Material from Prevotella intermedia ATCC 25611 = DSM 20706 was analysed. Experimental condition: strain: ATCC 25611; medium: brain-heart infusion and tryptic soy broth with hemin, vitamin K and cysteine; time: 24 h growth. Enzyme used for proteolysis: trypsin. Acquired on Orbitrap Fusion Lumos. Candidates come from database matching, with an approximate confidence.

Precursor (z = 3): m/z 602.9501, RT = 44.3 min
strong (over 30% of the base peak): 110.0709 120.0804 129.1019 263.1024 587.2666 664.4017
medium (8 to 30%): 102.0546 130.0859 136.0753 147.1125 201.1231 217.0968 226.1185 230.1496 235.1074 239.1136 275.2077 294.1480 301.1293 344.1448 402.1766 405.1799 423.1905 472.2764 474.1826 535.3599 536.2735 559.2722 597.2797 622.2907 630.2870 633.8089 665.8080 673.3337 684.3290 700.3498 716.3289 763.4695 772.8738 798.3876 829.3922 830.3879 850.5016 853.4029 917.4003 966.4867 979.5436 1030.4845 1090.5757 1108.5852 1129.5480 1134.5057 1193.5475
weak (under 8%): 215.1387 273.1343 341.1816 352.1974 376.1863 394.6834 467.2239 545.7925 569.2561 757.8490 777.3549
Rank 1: FDITHYIEDHIEM(ox)K, confident
Mods: oxidation on M13 | Elemental formula: C81H119N19O26S | Calculated monoisotopic mass: 1805.8294 Da | Share of listed intensity explained: 66% | Precursor neutral mass: 1805.828 Da | Order not fixed by the main ion series: none
Peak annotations:
mz,ion
102.0546,Imm-E
110.0709,Imm-H
120.0804,Imm-F
129.1019,y1-H2O
130.0859,y1-NH3
136.0753,Imm-Y
147.1125,y1
215.1387,internal IT
230.1496,y2-CH4SO
235.1074,a2
239.1136,internal TH
263.1024,b2
273.1343,internal HY-CO
294.1480,y2
301.1293,internal HY
352.1974,internal ITH
376.1863,b3
394.6834,y6^2
402.1766,internal THY
405.1799,y3-H2O
423.1905,y3
467.2239,internal DITH
472.2764,y4-CH4SO
536.2735,y4
597.2797,y9^2
633.8089,y10-CH4SO^2
665.8080,y10^2
673.3337,y5
684.3290,y11-CH4SO^2
716.3289,y11^2
772.8738,y12^2
777.3549,b6
798.3876,y13-CH4SO^2
830.3879,y13^2
853.4029,y7-CH4SO
917.4003,y7
966.4867,y8-CH4SO
1030.4845,y8
1129.5480,y9-CH4SO
1134.5057,b9
1193.5475,y9
Probable co-eluting peptide: DKDDIIEESVEFLKK, 3+, precursor 603.31. Ions: y2 275.2077, b4 474.1826, y4 535.3599, b5 587.2666, y5 664.4017, b6 700.3498, y6 763.4695, b7 829.3922, y7 850.5016, y8 979.5436, y9 1108.5852